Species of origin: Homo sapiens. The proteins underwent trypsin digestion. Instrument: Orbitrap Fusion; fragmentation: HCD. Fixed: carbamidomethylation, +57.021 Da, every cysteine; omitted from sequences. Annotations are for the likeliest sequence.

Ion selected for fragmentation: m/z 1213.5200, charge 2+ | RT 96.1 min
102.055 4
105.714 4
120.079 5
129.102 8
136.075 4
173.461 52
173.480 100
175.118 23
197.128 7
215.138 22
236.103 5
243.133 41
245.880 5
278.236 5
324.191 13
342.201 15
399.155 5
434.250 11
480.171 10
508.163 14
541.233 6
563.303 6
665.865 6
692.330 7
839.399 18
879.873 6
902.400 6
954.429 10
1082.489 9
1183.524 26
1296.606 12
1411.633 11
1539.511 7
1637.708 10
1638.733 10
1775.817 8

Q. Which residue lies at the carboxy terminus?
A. R, arginine.

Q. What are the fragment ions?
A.
m/z 102.06: a(1)
m/z 120.08: imm F
m/z 175.12: y(1)
m/z 215.14: a(2)
m/z 243.13: b(2)
m/z 324.19: b(3)-H2O
m/z 342.20: b(3)
m/z 434.25: y(3)
m/z 563.30: y(4)
m/z 692.33: y(5)
m/z 839.40: y(6)
m/z 954.43: y(7)
m/z 1082.49: y(8)
m/z 1183.52: y(9)
m/z 1296.61: y(10)
m/z 1411.63: y(11)
m/z 1637.71: y(13)

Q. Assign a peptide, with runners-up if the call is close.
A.
1) ELVLS[Phospho]S[Phospho]PEDLTQDFEEMKR	secure, 99%

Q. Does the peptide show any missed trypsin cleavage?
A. 1 missed, following K18.

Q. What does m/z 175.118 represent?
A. That peak, m/z 175.118, is y(1): the last residue (R), charge 1+.

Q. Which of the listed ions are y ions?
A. y1, y3, y4, y5, y6, y7, y8, y9, y10, y11 and y13.

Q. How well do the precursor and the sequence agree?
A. Since the calculated m/z is 1213.5153, the error works out to +3.8 ppm.